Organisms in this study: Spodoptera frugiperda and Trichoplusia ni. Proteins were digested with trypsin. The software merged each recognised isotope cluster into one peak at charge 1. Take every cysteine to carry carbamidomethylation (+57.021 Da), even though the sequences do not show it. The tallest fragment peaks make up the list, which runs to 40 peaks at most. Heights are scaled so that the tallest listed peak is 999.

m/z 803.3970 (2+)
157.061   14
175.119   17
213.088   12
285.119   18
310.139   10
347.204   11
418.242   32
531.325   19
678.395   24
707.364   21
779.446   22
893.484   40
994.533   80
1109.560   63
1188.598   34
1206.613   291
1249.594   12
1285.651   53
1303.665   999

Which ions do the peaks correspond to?
157.061 [b2-H2O] | 175.119 [y1] | 213.088 [internal PD] | 285.119 [b3-H2O] | 310.139 [internal PPD] | 347.204 [y3] | 418.242 [y4] | 531.325 [y5] | 678.395 [y6] | 707.364 [y13-H2O^2] | 779.446 [y7] | 893.484 [y8] | 994.533 [y9] | 1109.560 [y10] | 1188.598 [y11-H2O] | 1206.613 [y11] | 1285.651 [y12-H2O] | 1303.665 [y12]

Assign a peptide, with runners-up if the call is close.
SSQPPDTNTFIAATR
P(correct): 99%
Competing matches: none close

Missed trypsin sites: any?
No, none.

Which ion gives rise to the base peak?
That's y12 at m/z 1303.665, in other words the last 12 residues (PPDTNTFIAATR), charge 1+.